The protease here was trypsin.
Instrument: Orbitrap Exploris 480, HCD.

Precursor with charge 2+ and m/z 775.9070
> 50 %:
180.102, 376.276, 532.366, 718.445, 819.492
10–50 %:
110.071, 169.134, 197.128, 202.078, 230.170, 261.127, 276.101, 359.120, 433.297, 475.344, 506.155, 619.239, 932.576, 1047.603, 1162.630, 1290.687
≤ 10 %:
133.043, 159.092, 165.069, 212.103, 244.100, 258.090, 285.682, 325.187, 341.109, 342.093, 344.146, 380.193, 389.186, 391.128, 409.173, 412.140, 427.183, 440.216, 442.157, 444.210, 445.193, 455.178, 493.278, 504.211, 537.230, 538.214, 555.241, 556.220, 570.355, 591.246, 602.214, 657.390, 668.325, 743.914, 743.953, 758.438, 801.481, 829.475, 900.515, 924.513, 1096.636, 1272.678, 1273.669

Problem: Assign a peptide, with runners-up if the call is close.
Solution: LM[+15.9949]QDDITWGVK[+229.1629], 99%

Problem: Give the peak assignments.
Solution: 532.366: y3, 819.492: y5, 376.276: y1, 718.445: y4, 230.170: intact tag, 261.127: b2, 475.344: y2, 359.120: int. QDD, 932.576: y6, 506.155: int. M[+15.9949]QDD, 197.128: b2-CH4SO, 1162.630: y8, 1047.603: y7, 1290.687: y9, 276.101: int. M[+15.9949]Q, 619.239: b5, 555.241: b5-CH4SO, 391.128: int. M[+15.9949]QD, 1273.669: y9-NH3, 389.186: b3, 504.211: b4, 743.914: parent-CH4SO++, 668.325: b6-CH4SO, 325.187: b3-CH4SO, 344.146: int. DDI, 1272.678: y9-H2O, 440.216: b4-CH4SO, 591.246: a5, 801.481: y5-H2O, 602.214: b5-NH3, 159.092: imm W, 445.193: int. DDIT

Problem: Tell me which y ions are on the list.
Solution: y1, y2, y3, y4, y5, y6, y7, y8 and y9.

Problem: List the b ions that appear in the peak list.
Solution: b2, b3, b4 and b5.

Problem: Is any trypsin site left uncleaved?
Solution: Missed sites: 0.